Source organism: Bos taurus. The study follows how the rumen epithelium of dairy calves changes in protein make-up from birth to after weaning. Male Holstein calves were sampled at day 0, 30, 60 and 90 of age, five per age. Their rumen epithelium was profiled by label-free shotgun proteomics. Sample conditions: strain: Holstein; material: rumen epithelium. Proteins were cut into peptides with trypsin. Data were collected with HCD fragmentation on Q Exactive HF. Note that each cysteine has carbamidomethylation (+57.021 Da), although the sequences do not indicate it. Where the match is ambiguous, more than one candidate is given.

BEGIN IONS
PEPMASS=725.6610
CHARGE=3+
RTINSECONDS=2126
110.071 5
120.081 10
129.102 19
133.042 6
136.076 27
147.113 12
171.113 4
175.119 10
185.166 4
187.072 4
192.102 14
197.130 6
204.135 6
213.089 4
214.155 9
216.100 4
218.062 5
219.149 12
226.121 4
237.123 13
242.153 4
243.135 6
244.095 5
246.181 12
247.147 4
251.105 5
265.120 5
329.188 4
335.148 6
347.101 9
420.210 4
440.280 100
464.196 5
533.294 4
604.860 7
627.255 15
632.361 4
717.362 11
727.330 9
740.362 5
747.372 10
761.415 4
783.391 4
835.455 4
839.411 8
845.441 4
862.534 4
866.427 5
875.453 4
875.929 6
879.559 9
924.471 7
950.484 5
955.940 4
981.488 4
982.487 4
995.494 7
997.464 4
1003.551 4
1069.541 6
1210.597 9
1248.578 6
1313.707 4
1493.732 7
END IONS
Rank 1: YTCGEAPDYDKSQWLDVK [0.90]
PTMs: only the fixed ones | Molecular formula: C96H139N23O33S | Calculated mass: 2173.9626 Da | Share of listed intensity explained: 26% | Backbone bonds with an ion: 7 of 17 | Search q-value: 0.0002
Interpreted peaks: 147.113: y1, 246.181: y2, 875.453: y7, 1003.551: y8, 1493.732: y12, 747.372: y12++, 875.929: y15++, 955.940: y16++, 265.120: b2, 129.102: y1-H2O, 997.464: y17-H2O++, 237.123: a2, 347.101: CGE internal, 133.042: Imm-C(cam), 136.076: Imm-Y
Probably mixed in: QISQAYEVLSDAK (2+), giving 420.210: y4, 533.294: y5, 632.361: y6, 924.471: y8, 1210.597: y11